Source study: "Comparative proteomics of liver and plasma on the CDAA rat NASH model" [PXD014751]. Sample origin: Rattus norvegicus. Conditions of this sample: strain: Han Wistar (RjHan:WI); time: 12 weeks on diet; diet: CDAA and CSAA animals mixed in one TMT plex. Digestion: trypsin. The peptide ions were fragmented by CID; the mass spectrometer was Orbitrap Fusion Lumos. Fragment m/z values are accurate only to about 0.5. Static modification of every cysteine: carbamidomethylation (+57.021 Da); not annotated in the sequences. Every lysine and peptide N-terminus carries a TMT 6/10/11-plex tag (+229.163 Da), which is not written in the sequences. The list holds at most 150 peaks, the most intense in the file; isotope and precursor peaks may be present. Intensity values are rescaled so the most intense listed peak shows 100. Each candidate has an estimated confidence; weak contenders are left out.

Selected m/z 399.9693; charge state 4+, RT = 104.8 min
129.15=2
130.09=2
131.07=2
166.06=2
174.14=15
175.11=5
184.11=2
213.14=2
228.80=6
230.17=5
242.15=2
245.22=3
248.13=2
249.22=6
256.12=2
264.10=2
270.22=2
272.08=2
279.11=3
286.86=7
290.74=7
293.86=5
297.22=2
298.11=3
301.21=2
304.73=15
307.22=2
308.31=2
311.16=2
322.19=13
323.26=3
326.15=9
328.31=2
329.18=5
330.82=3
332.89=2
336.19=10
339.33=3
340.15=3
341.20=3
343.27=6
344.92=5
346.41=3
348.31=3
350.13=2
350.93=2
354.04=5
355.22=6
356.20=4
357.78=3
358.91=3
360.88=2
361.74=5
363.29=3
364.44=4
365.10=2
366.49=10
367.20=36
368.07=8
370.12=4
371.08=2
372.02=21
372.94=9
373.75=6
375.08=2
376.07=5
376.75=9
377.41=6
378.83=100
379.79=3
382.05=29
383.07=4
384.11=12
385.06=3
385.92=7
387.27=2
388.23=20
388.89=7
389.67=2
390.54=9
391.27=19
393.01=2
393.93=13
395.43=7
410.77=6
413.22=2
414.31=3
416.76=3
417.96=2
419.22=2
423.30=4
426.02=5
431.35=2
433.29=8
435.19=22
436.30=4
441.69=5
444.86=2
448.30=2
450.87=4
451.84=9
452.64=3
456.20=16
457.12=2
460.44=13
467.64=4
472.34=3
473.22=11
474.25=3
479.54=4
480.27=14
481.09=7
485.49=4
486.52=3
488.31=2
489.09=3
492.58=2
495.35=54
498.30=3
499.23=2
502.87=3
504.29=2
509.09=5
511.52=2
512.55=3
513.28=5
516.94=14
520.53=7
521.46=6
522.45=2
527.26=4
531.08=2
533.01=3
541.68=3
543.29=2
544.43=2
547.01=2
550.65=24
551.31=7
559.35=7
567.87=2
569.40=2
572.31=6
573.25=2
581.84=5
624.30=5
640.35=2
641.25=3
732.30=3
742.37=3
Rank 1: HLQSGICHLFR (confidence 0.99)
Monoisotopic mass: 1595.8558 Da; Cleavages seen: 8 of 10; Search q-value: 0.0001; Source protein: Aspartate--tRNA ligase, cytoplasmic (Dars1, P15178); Protein's organism: Rattus norvegicus; Observed mass: 1595.848 Da; Specificity: one end was not made by the enzyme
Assignments: 322.19 (y2); 435.19 (y3); 572.31 (y4); 732.30 (y5); 451.84 (y7^2+); 495.35 (y8^2+); 480.27 (b2); 304.73 (b3^2+); 376.75 (b5^2+); 436.30 (y3 isotope); 573.25 (y4 isotope)